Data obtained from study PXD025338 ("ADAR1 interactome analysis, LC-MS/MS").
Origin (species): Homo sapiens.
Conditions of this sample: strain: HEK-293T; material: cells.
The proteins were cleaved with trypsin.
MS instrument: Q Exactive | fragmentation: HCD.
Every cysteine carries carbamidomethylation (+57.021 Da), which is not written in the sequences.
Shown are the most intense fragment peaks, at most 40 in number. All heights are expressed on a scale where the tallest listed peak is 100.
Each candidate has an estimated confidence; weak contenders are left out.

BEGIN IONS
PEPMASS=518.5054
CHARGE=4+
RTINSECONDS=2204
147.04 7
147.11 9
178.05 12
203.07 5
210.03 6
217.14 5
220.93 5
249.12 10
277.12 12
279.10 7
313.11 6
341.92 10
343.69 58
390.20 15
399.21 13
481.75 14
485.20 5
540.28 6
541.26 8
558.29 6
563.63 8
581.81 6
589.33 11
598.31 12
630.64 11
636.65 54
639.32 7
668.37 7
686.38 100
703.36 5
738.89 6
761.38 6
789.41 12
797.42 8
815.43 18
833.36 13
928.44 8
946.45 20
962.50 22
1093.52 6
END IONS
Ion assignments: 147.11 is y1, 203.07 is int. N(deam)S, 249.12 is int. FE-CO, 277.12 is int. FE, 279.10 is b2, 343.69 is y7^2+, 390.20 is y4, 399.21 is y8-H2O^2+, 481.75 is y9^2+, 540.28 is int. PAKGGE, 581.81 is y11^2+, 589.33 is y6, 598.31 is y17^3+, 636.65 is y18^3+, 639.32 is y12^2+, 668.37 is y7-H2O, 686.38 is y7, 703.36 is y13^2+, 738.89 is y14^2+, 789.41 is y15^2+, 797.42 is y8-H2O, 962.50 is y9
Candidate: YN(deam)SQTAKDSIFEPAKGGEK
Confidence: almost certain, 98%
Chemical formula: C90H139N23O33 | Theoretical neutral mass: 2069.9906 Da | Matched intensity: 71% | Bonds covered: 12 of 18 | Source protein: Double-stranded RNA-specific adenosine deaminase (ADAR, P55265) | Taxon: Homo sapiens | Precursor neutral mass: 2069.992 Da | Residues whose order the peaks leave open: S3-Q4, S9-I10, F11-E12, A14-K15, G16-E18